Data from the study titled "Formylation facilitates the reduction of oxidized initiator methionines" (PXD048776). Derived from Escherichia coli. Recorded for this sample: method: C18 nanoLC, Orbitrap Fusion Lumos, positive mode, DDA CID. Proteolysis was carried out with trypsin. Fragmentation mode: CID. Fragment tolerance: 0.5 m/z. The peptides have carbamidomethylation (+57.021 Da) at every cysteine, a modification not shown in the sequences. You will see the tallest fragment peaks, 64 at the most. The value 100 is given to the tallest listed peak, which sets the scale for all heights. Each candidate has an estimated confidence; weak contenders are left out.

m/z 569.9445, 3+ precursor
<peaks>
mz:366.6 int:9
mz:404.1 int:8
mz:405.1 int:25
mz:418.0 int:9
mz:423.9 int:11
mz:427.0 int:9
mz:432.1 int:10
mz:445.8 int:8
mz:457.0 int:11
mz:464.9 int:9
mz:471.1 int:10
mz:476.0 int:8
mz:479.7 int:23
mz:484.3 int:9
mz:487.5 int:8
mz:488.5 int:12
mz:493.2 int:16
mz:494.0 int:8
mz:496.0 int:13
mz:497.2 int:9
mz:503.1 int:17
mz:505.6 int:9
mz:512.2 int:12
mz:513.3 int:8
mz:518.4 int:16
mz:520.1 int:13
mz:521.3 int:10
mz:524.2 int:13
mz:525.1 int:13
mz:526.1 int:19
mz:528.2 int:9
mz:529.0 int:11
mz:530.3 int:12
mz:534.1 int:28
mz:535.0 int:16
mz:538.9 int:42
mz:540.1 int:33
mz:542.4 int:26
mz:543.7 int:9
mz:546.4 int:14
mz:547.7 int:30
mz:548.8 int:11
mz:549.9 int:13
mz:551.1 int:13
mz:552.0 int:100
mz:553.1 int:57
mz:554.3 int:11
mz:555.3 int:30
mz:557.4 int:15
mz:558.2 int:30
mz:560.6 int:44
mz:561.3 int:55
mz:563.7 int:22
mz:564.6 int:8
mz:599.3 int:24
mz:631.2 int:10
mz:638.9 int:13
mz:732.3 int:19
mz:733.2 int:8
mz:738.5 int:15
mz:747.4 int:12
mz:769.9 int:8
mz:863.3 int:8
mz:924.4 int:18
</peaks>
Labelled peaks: {"503.1": "y4", "631.2": "y5 +Q", "732.3": "y6 +T", "747.4": "y13^2+", "863.3": "b8", "638.9": "b12^2+", "733.2": "y6 M+1"}
Suggested sequence: DVM[+15.9949]SLAETLTQAQER, 90%
Modifications: oxidation on M3
Theoretical neutral mass: 1706.8145 Da
Precursor mass error: -1.7 ppm
Share of listed intensity explained: 8%
Bonds covered: 6 of 14
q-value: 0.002
Protein: 2-octaprenyl-6-methoxyphenol hydroxylase (ubiH, P25534)
Precursor neutral mass: 1706.812 Da
Residues the ladder does not order: D1-V2, M3-T8, Q13-R15